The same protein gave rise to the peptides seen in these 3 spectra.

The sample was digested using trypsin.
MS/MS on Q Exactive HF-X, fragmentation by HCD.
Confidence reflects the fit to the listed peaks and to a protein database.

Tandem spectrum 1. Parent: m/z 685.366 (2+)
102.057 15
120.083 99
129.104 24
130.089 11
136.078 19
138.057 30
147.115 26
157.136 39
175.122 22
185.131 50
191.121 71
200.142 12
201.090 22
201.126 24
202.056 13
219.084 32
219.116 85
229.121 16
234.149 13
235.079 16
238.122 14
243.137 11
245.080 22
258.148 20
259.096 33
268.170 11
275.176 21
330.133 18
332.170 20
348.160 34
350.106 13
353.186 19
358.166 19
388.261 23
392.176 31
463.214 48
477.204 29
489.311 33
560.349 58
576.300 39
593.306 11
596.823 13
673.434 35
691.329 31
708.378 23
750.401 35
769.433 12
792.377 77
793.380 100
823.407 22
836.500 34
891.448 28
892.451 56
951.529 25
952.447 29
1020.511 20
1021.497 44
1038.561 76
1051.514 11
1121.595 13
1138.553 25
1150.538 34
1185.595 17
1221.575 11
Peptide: IAM(+15.99)SDYIATLQK - high
Peak labels: y1-H2O at 129.104; y1-NH3 at 130.089; imm Y at 136.078; y1 at 147.115; a2 at 157.136; b2 at 185.131; y2-NH3 at 258.148; b3-CH4SO at 268.170; y2 at 275.176; b3 at 332.170; internal M(+15.99)SD at 350.106; y3 at 388.261; y4 at 489.311; y5 at 560.349; y10^2+ at 593.306; y6 at 673.434; b7-H2O at 792.377; y7 at 836.500; y8 at 951.529; y9 at 1038.561; y10-CH4SO at 1121.595; y10 at 1185.595
Probable second peptide in the scan: FAEEVTDIAGC(+57.02)R, charge 2, m/z 684.33; its peaks: y1 at 175.122; b2 at 219.116; b3 at 348.160; y3 at 392.176; y4 at 463.214; b4 at 477.204; y5 at 576.300; y6 at 691.329; y8 at 891.448

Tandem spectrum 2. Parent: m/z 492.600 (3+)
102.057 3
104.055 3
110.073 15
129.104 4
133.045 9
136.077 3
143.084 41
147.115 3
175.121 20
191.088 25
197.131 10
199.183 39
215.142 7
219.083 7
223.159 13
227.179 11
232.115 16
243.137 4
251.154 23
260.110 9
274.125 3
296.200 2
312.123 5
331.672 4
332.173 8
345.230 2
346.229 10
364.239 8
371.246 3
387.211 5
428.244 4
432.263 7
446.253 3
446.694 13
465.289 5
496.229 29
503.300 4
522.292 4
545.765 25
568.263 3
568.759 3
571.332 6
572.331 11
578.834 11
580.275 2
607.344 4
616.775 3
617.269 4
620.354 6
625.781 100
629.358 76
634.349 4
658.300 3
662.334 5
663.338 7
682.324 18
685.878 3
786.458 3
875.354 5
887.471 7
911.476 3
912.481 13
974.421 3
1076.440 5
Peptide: SMTLRPEGTASVAR - high
Peak labels: imm E at 102.057; imm M at 104.055; y1 at 175.121; a2 at 191.088; b2 at 219.083; y3 at 345.230; internal TLR at 371.246; y4 at 432.263; y5 at 503.300; y10^2+ at 522.292; y11^2+ at 578.834; y12-H2O^2+ at 620.354; y12^2+ at 629.358; y13-H2O^2+ at 685.878; y9 at 887.471

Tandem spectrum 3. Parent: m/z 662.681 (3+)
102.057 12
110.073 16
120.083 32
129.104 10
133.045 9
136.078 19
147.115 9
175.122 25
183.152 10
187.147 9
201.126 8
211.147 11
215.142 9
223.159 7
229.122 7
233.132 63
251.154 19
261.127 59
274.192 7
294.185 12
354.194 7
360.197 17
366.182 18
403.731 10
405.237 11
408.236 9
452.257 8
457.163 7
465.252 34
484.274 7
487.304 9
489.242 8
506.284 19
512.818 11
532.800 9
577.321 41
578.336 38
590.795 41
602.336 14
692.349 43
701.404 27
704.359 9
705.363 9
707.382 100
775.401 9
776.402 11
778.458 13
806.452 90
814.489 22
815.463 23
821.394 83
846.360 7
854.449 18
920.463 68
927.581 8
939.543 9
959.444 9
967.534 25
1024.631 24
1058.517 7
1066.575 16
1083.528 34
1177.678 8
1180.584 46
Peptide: HLDVIEVPYVEDATMVR - high
Peak labels: imm E at 102.057; imm H at 110.073; imm Y at 136.078; y1 at 175.122; internal LD-CO at 201.126; a2 at 223.159; internal LD at 229.122; b4^2+ at 233.132; b2 at 251.154; internal PY at 261.127; y2 at 274.192; b6^2+ at 354.194; internal VPY at 360.197; b3 at 366.182; b7^2+ at 403.731; y3 at 405.237; b8^2+ at 452.257; b4 at 465.252; internal EVPY at 489.242; y4 at 506.284; y5 at 577.321; b5 at 578.336; y10^2+ at 590.795; y6 at 692.349; b12^2+ at 705.363; b6 at 707.382; a7 at 778.458; b7 at 806.452; y7 at 821.394; y8 at 920.463; b9 at 1066.575; y9 at 1083.528; y10 at 1180.584

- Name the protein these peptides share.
  Histidine--tRNA ligase (hisS, A0A1D2L7L8, Brochothrix thermosphacta).

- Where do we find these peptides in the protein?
  SMTLRPEGTASVAR (75-88), HLDVIEVPYVEDATMVR (242-258), IAMSDYIATLQK (409-420).

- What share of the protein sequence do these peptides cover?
  10% (43 of 428 residues).